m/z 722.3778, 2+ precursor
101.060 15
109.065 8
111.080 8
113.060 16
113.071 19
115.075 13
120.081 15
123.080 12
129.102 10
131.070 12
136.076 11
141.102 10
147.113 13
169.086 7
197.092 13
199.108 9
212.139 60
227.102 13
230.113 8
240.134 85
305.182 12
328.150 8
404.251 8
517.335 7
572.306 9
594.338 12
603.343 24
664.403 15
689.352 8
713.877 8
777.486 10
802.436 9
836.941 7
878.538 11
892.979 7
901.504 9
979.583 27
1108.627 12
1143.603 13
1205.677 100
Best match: QTAPSDWLEGLVK [0.90]
Molecular formula: C65H102N16O21
Calculated mass: 1442.7405 Da
Precursor error: +0.3 ppm
Matched intensity: 9%
From protein: tRNA 2-methylthio-N6-isopentenyl adenosine(37) hydroxylase MiaE-like protein (C0Q91_09190, A0A126Y0A3)
Location: 109-121
Precursor neutral mass: 1442.741 Da
Order not fixed by the main ion series: Q1-T2, P4-V12
Peak assignments: 1143.603 y10, 147.113 y1, 129.102 y1-H2O, 572.306 y10^2, 230.113 b2, 713.877 parent-NH3^2

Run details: The peptides come from proteins digested with trypsin. Instrument: Orbitrap Exploris 480; fragmentation: HCD.